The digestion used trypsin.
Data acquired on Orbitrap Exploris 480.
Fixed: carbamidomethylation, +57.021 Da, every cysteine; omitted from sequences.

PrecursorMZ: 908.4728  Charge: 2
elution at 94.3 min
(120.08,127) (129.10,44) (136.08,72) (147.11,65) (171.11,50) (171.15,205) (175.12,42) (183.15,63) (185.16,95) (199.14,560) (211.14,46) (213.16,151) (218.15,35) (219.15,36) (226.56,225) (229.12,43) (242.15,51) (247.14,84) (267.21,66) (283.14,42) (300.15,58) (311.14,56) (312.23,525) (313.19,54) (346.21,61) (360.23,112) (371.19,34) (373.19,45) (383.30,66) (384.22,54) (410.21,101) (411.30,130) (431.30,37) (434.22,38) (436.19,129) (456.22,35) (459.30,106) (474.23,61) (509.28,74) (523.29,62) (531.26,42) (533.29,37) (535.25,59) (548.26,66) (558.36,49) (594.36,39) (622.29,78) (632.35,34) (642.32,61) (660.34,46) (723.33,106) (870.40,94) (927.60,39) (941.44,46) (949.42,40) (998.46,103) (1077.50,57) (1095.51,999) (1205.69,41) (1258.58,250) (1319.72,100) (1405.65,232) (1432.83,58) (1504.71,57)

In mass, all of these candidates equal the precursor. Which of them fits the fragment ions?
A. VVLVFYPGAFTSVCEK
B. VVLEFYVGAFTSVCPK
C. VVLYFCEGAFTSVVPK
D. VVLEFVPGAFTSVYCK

Option A, VVLVFYPGAFTSVCEK.

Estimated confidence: 0.99
What each peak is: {"y1": 147.11, "y3": 436.19, "y4": 535.25, "y5": 622.29, "y6": 723.33, "y7": 870.40, "y8": 941.44, "y9": 998.46, "y10": 1095.51, "y10^2+": 548.26, "y11": 1258.58, "y12": 1405.65, "y13": 1504.71, "b2": 199.14, "b3": 312.23, "b4": 411.30, "b5": 558.36, "y1-H2O": 129.10, "y10-H2O": 1077.50, "a2": 171.15, "a4": 383.30, "int. VL-CO": 185.16, "int. VL": 213.16, "int. VF-CO": 219.15, "int. VF": 247.14, "int. FY-CO": 283.14, "int. FY": 311.14, "int. LVF": 360.23, "int. PGAF": 373.19, "int. VFY": 410.21, "int. VLVF": 459.30, "int. PGAFT": 474.23, "int. LVFY": 523.29, "Imm-F": 120.08, "Imm-Y": 136.08}